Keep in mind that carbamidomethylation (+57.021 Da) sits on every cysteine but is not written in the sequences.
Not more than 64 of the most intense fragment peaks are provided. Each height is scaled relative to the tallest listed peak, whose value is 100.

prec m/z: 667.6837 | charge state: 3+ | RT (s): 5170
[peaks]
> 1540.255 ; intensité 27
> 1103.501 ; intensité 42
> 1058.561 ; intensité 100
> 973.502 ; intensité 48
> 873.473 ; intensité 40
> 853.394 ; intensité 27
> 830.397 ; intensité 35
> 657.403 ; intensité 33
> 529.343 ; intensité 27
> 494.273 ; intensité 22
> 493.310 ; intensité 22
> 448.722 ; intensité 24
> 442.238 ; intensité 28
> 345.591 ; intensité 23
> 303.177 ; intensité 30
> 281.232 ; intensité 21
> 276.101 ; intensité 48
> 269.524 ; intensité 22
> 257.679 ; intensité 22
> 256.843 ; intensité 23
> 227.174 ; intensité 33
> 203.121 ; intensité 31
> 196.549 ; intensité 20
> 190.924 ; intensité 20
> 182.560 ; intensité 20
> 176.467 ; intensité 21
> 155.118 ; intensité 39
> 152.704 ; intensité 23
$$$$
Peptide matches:
- TGLGTASNQIGGASEQLLQR (prob. 90%)
Chemical formula: C82H141N27O31
Calculated monoisotopic mass: 2000.0287 Da
Mass error: +0.3 ppm
Intensity explained: 30%
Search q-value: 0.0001
From protein: Perilipin (plin3, A0A671XBN6)
Location: 262-281
Measured neutral mass: 2000.029 Da
Order taken from the database: T1-Q9, G11-A13, S14-E15, Q19-R20
Assignments:
1058.561,y10
873.473,y7
830.397,b9
657.403,y5
303.177,y2
529.343,y4

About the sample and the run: Sample: Sparus aurata. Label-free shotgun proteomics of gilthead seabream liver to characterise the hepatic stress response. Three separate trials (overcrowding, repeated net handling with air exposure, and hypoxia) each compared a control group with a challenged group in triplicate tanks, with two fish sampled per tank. Conditions of this sample: material: liver; trial: net handling; time: 45 days. Cleavage enzyme: trypsin. The mass spectrometer used for acquisition was Q Exactive.